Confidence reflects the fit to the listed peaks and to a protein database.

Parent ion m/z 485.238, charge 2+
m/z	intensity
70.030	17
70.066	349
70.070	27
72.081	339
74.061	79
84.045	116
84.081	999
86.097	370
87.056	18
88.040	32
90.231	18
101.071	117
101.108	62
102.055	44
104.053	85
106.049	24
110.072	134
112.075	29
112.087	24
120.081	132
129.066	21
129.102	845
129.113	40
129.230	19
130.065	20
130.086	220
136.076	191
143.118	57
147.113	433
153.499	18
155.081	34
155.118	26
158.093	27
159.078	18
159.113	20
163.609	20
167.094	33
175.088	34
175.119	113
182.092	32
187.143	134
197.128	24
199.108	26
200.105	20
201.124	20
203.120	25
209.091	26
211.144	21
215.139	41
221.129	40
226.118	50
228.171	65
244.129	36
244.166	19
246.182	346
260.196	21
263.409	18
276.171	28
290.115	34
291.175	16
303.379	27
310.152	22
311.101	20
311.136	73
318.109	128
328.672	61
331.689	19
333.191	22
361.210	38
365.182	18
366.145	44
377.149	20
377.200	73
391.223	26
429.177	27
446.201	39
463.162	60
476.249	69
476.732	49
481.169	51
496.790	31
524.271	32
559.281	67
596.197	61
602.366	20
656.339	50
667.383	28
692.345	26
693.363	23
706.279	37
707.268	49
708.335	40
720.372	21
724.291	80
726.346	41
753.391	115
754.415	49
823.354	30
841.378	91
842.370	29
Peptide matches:
  KDW[Oxidation]YDVK 90%
PTMs: oxidation on W3
Molecular formula: C45H64N10O14
Matched intensity: 53%
Source protein: Small ribosomal subunit protein eS1 (RPS3A, P61247)
Species: Homo sapiens
Order taken from the database: none
Peak identities:
mz,ion
84.08,imm(K-NH3)
129.10,y1-H2O
147.11,y1
246.18,y2
72.08,imm(V)
130.09,y1-NH3
136.08,imm(Y)
841.38,y6
724.29,b5
228.17,y2-H2O
101.11,a1
596.20,internal DW[Oxidation]YD
481.17,internal DW[Oxidation]Y
226.12,b2-H2O
476.73,prec-NH3(2+)
707.27,b5-NH3
726.35,y5
708.34,y5-H2O
446.20,b3
361.21,y3
706.28,b5-H2O
244.13,b2
88.04,imm(D)
524.27,y4
823.35,b6
429.18,b3-NH3

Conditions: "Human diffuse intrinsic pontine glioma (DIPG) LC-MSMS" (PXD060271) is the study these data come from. Sample from Homo sapiens. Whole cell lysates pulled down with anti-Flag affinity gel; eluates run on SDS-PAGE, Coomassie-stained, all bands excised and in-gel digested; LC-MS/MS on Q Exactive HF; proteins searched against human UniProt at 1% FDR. The digest was prepared with trypsin. Spectra were recorded on Q Exactive HF using HCD fragmentation.